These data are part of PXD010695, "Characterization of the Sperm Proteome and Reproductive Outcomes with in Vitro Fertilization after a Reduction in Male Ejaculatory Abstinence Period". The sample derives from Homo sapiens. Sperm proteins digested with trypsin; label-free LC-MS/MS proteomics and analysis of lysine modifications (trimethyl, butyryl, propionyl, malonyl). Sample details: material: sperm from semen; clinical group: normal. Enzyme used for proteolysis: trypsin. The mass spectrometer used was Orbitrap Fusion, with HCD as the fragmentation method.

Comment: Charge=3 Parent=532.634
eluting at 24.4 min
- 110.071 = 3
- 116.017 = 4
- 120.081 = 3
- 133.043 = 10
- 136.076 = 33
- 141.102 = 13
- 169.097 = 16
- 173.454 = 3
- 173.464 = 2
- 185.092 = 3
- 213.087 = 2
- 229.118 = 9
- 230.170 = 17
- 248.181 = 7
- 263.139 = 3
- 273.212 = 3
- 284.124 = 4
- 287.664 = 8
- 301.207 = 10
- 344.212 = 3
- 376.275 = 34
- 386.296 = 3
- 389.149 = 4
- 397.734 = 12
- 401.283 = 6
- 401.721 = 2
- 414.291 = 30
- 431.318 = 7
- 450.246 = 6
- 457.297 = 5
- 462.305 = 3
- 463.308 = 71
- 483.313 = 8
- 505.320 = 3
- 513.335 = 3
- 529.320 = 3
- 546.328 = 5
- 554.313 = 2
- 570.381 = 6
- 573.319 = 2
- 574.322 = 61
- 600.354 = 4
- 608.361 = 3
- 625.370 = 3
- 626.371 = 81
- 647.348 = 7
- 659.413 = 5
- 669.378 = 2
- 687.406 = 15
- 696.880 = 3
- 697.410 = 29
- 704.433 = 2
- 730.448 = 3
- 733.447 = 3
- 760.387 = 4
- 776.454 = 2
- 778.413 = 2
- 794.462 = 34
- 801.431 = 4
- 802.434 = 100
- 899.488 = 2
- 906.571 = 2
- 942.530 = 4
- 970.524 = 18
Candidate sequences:
* (tmt)-AIC(cam)IDPAYSK(tmt) (99%)
Molecular formula: C66[13C]8H120N14[15N]2O20S
Theoretical neutral mass: 1594.8795 Da
Explained intensity: 83%
Backbone bonds with an ion: 9 of 9
Source protein: Small glutamine-rich tetratricopeptide repeat-containing protein alpha (SGTA, O43765)
Residues: 151-160
Organism: Homo sapiens
Residues the ladder does not order: none
Peak labels: b5 = 802.434, y3 = 626.371, y2 = 463.308, b3 = 574.322, y1 = 376.275, y5 = 794.462, imm Y = 136.076, b2 = 414.291, y4 = 697.410, b7 = 970.524, intact tag = 230.170, internal PA = 169.097, b4 = 687.406, internal PA-CO = 141.102, y5++ = 397.734, b1 = 301.207, imm C(cam) = 133.043, internal ID = 229.118, a3 = 546.328, a4 = 659.413, a7 = 942.530, internal C(cam)ID = 389.149, internal DPA = 284.124, a2 = 386.296, internal DP-CO = 185.092, y3-H2O = 608.361, a1 = 273.212, b6 = 899.488, internal DP = 213.087, y5-H2O = 776.454